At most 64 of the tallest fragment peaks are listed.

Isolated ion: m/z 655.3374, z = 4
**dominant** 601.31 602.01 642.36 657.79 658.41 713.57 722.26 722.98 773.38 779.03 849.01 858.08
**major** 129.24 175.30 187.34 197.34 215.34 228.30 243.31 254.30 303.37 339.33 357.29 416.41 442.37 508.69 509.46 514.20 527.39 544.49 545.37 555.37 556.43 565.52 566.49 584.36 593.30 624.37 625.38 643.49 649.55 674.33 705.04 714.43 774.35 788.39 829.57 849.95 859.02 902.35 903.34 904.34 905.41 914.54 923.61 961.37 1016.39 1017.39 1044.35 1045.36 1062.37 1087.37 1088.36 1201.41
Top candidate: KLEAISMMGTLELNANNNEEIKR
Confidence: high
Modifications: none
Monoisotopic mass: 2617.3204 Da
Mass error: +0.0 ppm
Bond coverage: 18 of 22
Source protein: Integrator complex subunit 8 (IntS8, A1ZAK1)
Position in protein: 965-987
Order not shown by the fragments: K1-A4
Annotation: y1 175.30 | y2 303.37 | y3 416.41 | b4 442.37 | y8(2+) 508.69 | y4-H2O or a5 527.39 | y9(2+) 544.49 | b5 555.37 | b5 iso1 556.43 | y10(2+) 601.31 | b6-H2O 624.37 | b6 642.36 | b6 iso1 643.49 | y11(2+) 657.79 | y5 674.33 | y12(2+) 722.26 | b7 773.38 | b7 iso1 774.35 | y13(2+) 779.03 | y6 788.39 | y14(2+) 829.57 | y15(2+) 858.08 | y7 902.35 | y7 iso1 903.34 | b8 904.34 | b8 iso1 905.41 | y16(2+) 923.61 | b9 961.37 | y8 1016.39 | y8 iso1 1017.39 | b10-H2O 1044.35 | b10-H2O iso1 1045.36 | b10 1062.37 | y9 1087.37 | y9 iso1 1088.36 | y10 1201.41

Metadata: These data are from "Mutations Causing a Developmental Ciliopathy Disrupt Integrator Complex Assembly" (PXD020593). The study's record names Drosophila melanogaster and Homo sapiens. Recorded for this sample: strain: S2. Proteolysis: trypsin. Acquired on Orbitrap Fusion. Fragment m/z values are accurate only to about 0.5.